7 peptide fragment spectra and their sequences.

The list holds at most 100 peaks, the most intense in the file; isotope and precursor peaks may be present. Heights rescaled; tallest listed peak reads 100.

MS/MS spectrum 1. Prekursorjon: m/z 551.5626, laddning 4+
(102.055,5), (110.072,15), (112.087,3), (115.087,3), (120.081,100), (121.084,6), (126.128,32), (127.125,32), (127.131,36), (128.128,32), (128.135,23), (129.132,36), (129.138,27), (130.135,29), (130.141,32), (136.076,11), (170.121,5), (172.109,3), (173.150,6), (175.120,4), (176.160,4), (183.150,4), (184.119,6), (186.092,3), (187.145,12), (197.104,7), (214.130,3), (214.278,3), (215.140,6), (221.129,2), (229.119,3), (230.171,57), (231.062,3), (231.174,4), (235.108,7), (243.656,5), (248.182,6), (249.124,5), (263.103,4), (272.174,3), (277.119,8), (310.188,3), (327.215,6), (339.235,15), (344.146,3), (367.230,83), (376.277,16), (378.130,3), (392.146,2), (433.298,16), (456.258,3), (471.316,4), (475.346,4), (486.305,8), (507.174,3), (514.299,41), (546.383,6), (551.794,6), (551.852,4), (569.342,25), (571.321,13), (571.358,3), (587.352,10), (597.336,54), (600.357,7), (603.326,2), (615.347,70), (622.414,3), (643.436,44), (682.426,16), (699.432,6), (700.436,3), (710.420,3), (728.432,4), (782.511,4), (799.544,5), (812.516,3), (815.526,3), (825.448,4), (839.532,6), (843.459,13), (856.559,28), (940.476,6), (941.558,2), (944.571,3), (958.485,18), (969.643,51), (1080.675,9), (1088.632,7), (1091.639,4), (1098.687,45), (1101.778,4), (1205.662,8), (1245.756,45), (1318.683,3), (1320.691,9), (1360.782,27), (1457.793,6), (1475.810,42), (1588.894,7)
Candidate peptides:
1) [TMT6plex]-HFTIDDFEIGRPLGK[TMT6plex]: 0.99
Elemental formula: C96[13C]8H161N23[15N]2O27
Intensity explained: 86%
Order taken from the database: none
Annotated peaks:
* 102.055 = immonium E
* 110.072 = immonium H
* 112.087 = immonium R-NH3
* 120.081 = immonium F
* 121.084 = immonium F isotope
* 126.128 = tag reporter
* 127.125 = tag reporter
* 127.131 = tag reporter
* 128.128 = tag reporter
* 128.135 = tag reporter
* 129.132 = tag reporter
* 129.138 = tag reporter
* 130.135 = tag reporter
* 130.141 = tag reporter
* 184.119 = b1 2+
* 187.145 = internal TI-CO
* 214.130 = internal GR
* 215.140 = internal TI
* 221.129 = internal FT-CO
* 229.119 = internal ID
* 230.171 = intact tag
* 231.062 = internal DD
* 231.174 = intact tag isotope
* 235.108 = internal DF-CO
* 249.124 = internal FT
* 263.103 = internal DF
* 277.119 = internal FE
* 327.215 = internal IGR
* 339.235 = a1
* 344.146 = internal IDD
* 367.230 = b1
* 376.277 = y1
* 378.130 = internal DDF
* 392.146 = internal DFE
* 433.298 = y2
* 456.258 = internal EIGR
* 486.305 = a2
* 507.174 = internal DDFE
* 514.299 = b2
* 546.383 = y3
* 587.352 = a3
* 597.336 = b3-H2O
* 615.347 = b3
* 643.436 = y4
* 700.436 = a4
* 710.420 = b4-H2O
* 728.432 = b4
* 782.511 = y5-NH3
* 799.544 = y5
* 825.448 = b5-H2O
* 839.532 = y6-NH3
* 843.459 = b5
* 856.559 = y6
* 940.476 = b6-H2O
* 958.485 = b6
* 969.643 = y7
* 1080.675 = y8-H2O
* 1098.687 = y8
* 1245.756 = y9
* 1360.782 = y10
* 1457.793 = y11-H2O
* 1475.810 = y11
* 1588.894 = y12

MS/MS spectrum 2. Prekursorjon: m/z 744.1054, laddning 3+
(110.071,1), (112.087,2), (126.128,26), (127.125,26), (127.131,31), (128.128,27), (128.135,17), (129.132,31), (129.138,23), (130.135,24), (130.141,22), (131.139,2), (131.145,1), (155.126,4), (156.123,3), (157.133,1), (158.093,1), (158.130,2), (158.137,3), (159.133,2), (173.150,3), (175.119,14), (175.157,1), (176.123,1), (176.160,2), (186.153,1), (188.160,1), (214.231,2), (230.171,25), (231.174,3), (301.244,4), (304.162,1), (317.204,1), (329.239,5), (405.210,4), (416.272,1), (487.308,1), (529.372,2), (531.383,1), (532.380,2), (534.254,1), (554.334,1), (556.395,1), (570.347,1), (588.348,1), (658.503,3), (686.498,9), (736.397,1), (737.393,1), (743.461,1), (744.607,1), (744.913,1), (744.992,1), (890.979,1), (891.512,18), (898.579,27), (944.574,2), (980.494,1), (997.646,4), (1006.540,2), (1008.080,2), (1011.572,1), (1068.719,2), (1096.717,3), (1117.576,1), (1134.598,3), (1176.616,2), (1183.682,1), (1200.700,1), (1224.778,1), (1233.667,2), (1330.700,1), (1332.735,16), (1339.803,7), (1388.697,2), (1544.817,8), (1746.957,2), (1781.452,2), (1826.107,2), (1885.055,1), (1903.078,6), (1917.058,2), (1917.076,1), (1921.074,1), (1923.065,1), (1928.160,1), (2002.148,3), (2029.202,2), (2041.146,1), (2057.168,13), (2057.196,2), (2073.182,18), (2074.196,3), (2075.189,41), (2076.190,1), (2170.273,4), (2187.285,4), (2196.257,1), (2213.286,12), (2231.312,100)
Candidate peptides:
1) [TMT6plex]-VK[TMT6plex]PDVVQDK[TMT6plex]ETER: 0.99
Elemental formula: C89[13C]12H171N22[15N]3O30
Intensity explained: 59%
Order taken from the database: P3-D4
Annotated peaks:
* 112.087 = immonium R-NH3
* 126.128 = tag reporter
* 127.125 = tag reporter
* 127.131 = tag reporter
* 128.128 = tag reporter
* 128.135 = tag reporter
* 129.132 = tag reporter
* 129.138 = tag reporter
* 130.135 = tag reporter
* 130.141 = tag reporter
* 131.139 = tag reporter
* 131.145 = tag reporter
* 158.093 = y1-NH3
* 175.119 = y1
* 176.123 = y1 isotope
* 230.171 = intact tag
* 231.174 = intact tag isotope
* 301.244 = a1
* 304.162 = y2
* 329.239 = b1
* 405.210 = y3
* 534.254 = y4
* 570.347 = internal K[TMT6plex]PD
* 658.503 = a2
* 686.498 = b2
* 891.512 = y5
* 898.579 = b4
* 997.646 = b5
* 1006.540 = y6
* 1068.719 = a6
* 1096.717 = b6
* 1117.576 = y7-NH3
* 1134.598 = y7
* 1224.778 = b7
* 1233.667 = y8
* 1332.735 = y9
* 1339.803 = b8
* 1544.817 = y11
* 1826.107 = b10
* 1885.055 = y12-NH3

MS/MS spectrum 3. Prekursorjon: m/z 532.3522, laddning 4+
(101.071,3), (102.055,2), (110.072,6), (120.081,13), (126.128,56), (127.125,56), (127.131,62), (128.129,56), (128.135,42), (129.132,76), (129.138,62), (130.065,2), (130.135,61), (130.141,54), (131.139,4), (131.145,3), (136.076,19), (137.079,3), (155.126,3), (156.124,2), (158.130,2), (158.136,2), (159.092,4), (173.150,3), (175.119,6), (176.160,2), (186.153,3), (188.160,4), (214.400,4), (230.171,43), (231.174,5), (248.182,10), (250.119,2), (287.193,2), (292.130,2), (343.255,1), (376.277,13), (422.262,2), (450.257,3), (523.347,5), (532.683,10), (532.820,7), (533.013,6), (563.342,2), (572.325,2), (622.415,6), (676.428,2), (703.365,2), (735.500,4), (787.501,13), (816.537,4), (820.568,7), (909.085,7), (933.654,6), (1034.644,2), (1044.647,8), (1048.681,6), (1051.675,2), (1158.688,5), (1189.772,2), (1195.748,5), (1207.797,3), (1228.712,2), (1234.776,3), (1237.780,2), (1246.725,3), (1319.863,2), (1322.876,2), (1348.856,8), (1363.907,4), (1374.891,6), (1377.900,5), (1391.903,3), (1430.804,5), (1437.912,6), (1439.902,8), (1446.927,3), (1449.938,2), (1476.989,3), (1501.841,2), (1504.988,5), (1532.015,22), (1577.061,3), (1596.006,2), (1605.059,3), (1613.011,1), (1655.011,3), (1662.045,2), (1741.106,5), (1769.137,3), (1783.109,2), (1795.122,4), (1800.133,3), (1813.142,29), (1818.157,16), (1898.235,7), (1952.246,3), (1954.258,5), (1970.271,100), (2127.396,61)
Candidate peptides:
1) [TMT6plex]-GYIK[TMT6plex]NK[TMT6plex]LVFK[TMT6plex]: 0.90
Elemental formula: C91[13C]16H176N18[15N]4O21
Intensity explained: 58%
Order taken from the database: K4-N5
Annotated peaks:
* 120.081 = immonium F
* 126.128 = tag reporter
* 127.125 = tag reporter
* 127.131 = tag reporter
* 128.129 = tag reporter
* 128.135 = tag reporter
* 129.132 = tag reporter
* 129.138 = tag reporter
* 130.135 = tag reporter
* 130.141 = tag reporter
* 131.139 = tag reporter
* 131.145 = tag reporter
* 136.076 = immonium Y
* 137.079 = immonium Y isotope
* 230.171 = intact tag
* 231.174 = intact tag isotope
* 287.193 = b1
* 376.277 = y1
* 422.262 = a2
* 450.257 = b2
* 523.347 = y2
* 563.342 = b3
* 622.415 = y3
* 735.500 = y4
* 1034.644 = b5
* 1189.772 = y6-NH3
* 1363.907 = a6
* 1391.903 = b6
* 1476.989 = a7
* 1504.988 = b7

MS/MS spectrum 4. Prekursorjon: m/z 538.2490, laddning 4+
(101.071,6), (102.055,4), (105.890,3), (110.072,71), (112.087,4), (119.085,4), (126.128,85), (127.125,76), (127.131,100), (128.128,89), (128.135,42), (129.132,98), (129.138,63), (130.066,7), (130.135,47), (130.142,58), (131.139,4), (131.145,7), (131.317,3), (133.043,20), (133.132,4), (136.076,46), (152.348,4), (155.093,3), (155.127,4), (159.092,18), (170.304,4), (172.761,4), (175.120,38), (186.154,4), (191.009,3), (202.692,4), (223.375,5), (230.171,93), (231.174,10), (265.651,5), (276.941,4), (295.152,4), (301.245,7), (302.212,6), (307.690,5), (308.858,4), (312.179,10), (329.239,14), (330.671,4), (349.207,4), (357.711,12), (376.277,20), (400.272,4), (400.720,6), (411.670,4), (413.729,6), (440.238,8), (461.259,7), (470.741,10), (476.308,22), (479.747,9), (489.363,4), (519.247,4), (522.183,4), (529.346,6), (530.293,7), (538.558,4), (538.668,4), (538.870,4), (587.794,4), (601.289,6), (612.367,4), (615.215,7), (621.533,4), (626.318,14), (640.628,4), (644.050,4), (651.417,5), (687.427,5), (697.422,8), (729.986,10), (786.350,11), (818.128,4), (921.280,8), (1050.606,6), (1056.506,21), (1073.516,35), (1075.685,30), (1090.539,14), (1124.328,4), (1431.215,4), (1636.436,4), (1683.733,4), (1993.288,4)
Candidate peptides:
1) [TMT6plex]-VFHTEDDQYC[Carbamidomethyl]WQHR: 0.99
Elemental formula: C92[13C]4H133N26[15N]O28S
Intensity explained: 78%
Order taken from the database: H3-T4, E5-D6
Annotated peaks:
* 101.071 = immonium Q
* 102.055 = immonium E
* 110.072 = immonium H
* 112.087 = immonium R-NH3
* 126.128 = tag reporter
* 127.125 = tag reporter
* 127.131 = tag reporter
* 128.128 = tag reporter
* 128.135 = tag reporter
* 129.132 = tag reporter
* 129.138 = tag reporter
* 130.135 = tag reporter
* 130.142 = tag reporter
* 131.139 = tag reporter
* 131.145 = tag reporter
* 133.043 = immonium C(cam)
* 136.076 = immonium Y
* 159.092 = immonium W
* 175.120 = y1
* 230.171 = intact tag
* 231.174 = intact tag isotope
* 295.152 = y2-NH3
* 301.245 = a1
* 312.179 = y2
* 329.239 = b1
* 357.711 = b4 2+
* 440.238 = y3
* 470.741 = b6-H2O 2+
* 476.308 = b2
* 479.747 = b6 2+
* 522.183 = internal DDQY
* 601.289 = b8 2+
* 626.318 = y4
* 786.350 = y5
* 1073.516 = b7

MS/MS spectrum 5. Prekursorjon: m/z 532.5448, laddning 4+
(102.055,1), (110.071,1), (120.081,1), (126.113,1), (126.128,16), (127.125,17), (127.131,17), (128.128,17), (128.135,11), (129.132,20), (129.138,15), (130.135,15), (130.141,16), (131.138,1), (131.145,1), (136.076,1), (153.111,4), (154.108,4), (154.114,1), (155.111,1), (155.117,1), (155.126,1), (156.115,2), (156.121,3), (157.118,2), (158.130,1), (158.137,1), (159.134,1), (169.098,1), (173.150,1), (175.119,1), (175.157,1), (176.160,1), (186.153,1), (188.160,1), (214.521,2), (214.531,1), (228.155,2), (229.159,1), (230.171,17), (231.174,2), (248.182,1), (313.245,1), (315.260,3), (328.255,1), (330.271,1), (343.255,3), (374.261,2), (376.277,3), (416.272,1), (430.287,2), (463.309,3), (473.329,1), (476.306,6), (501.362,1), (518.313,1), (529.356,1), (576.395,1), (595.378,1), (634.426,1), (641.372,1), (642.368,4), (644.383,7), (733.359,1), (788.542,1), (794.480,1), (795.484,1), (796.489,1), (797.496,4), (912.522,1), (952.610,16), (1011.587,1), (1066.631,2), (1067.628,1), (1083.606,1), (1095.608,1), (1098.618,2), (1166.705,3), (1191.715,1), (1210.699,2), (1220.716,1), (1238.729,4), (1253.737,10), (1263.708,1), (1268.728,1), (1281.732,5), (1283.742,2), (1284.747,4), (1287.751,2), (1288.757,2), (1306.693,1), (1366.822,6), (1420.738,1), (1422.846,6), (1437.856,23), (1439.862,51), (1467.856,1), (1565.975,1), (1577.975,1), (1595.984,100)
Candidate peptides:
1) [TMT6plex]-SVSDDSEK[TMT6plex]NMISK[TMT6plex]: 0.90
Elemental formula: C81[13C]12H158N19[15N]3O31S
Intensity explained: 35%
Order taken from the database: S1-V2, S3-D5, S6-K8
Annotated peaks:
* 102.055 = immonium E
* 126.128 = tag reporter
* 127.125 = tag reporter
* 127.131 = tag reporter
* 128.128 = tag reporter
* 128.135 = tag reporter
* 129.132 = tag reporter
* 129.138 = tag reporter
* 130.135 = tag reporter
* 130.141 = tag reporter
* 131.138 = tag reporter
* 131.145 = tag reporter
* 230.171 = intact tag
* 231.174 = intact tag isotope
* 376.277 = y1
* 416.272 = b2
* 463.309 = y2
* 576.395 = y3
* 733.359 = b5
* 1306.693 = b8
* 1420.738 = b9

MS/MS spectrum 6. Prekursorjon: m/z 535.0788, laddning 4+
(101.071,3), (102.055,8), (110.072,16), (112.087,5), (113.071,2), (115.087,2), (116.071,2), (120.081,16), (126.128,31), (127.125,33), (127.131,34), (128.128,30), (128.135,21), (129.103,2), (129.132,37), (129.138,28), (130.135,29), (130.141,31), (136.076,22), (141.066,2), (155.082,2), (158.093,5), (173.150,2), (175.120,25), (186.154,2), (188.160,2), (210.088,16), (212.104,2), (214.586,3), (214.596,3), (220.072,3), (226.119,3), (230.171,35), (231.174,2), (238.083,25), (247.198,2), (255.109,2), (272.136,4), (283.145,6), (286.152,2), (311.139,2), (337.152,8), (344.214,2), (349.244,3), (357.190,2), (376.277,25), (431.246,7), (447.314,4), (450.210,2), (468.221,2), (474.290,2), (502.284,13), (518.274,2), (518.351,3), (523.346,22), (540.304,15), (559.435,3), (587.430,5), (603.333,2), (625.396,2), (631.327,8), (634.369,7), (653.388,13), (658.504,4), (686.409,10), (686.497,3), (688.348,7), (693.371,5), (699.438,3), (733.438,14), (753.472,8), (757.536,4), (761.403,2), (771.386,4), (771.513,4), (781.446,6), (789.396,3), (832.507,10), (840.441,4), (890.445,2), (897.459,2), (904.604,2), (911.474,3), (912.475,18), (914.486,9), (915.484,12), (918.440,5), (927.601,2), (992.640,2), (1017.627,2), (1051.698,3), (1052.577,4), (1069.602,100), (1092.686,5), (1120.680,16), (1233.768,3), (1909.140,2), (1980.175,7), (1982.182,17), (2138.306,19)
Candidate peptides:
1) [TMT6plex]-K[TMT6plex]VAFSEITSPSK[TMT6plex]R: 0.90
Elemental formula: C88[13C]12H168N21[15N]3O26
Intensity explained: 43%
Order taken from the database: S5-E6, T8-K12
Annotated peaks:
* 102.055 = immonium E
* 112.087 = immonium R-NH3
* 120.081 = immonium F
* 126.128 = tag reporter
* 127.125 = tag reporter
* 127.131 = tag reporter
* 128.128 = tag reporter
* 128.135 = tag reporter
* 129.132 = tag reporter
* 129.138 = tag reporter
* 130.135 = tag reporter
* 130.141 = tag reporter
* 158.093 = y1-NH3
* 175.120 = y1
* 230.171 = intact tag
* 231.174 = intact tag isotope
* 559.435 = a1
* 587.430 = b1
* 658.504 = a2
* 686.497 = b2
* 699.438 = y4-NH3
* 757.536 = b3
* 904.604 = b4
* 1017.627 = y7
* 1092.686 = a6
* 1120.680 = b6
* 1233.768 = b7

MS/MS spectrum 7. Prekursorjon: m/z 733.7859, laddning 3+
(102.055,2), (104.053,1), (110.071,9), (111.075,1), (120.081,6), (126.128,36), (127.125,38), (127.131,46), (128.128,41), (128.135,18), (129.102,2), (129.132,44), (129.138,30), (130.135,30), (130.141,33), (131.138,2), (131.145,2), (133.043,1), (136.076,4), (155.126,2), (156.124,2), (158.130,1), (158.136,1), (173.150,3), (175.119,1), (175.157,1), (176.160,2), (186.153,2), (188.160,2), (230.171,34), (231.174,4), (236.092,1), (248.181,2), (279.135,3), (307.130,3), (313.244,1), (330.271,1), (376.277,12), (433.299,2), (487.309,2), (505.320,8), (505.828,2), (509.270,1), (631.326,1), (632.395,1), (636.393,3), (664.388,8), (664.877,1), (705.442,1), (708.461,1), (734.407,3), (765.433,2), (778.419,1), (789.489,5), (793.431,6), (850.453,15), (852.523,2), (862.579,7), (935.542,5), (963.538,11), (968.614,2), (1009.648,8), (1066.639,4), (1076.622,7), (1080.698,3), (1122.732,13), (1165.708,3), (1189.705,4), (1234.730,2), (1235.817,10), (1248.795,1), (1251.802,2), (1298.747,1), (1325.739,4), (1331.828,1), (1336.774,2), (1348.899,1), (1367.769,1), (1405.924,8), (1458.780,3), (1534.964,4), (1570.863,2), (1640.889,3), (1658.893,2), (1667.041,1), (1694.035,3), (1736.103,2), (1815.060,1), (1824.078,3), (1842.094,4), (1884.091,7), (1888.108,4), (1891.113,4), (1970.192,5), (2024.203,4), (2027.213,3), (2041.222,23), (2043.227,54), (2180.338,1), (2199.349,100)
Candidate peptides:
1) [TMT6plex]-IHSK[TMT6plex]EHFK[TMT6plex]EK[TMT6plex]: 0.90
Elemental formula: C90[13C]16H171N21[15N]4O24
Intensity explained: 63%
Order taken from the database: I1-H6
Annotated peaks:
* 102.055 = immonium E
* 110.071 = immonium H
* 111.075 = immonium H isotope
* 120.081 = immonium F
* 126.128 = tag reporter
* 127.125 = tag reporter
* 127.131 = tag reporter
* 128.128 = tag reporter
* 128.135 = tag reporter
* 129.132 = tag reporter
* 129.138 = tag reporter
* 130.135 = tag reporter
* 130.141 = tag reporter
* 131.138 = tag reporter
* 131.145 = tag reporter
* 230.171 = intact tag
* 231.174 = intact tag isotope
* 376.277 = y1
* 487.309 = y2-H2O
* 505.320 = y2
* 862.579 = y3
* 1009.648 = y4
* 1824.078 = b9
* 2199.349 = prec

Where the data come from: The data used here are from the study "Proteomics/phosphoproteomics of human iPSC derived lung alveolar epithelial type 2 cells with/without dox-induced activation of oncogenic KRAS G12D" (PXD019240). Species: Homo sapiens. Digestion protease: trypsin. Run on Q Exactive HF-X. Fragments with a clear isotope pattern were recalculated as singly charged ions.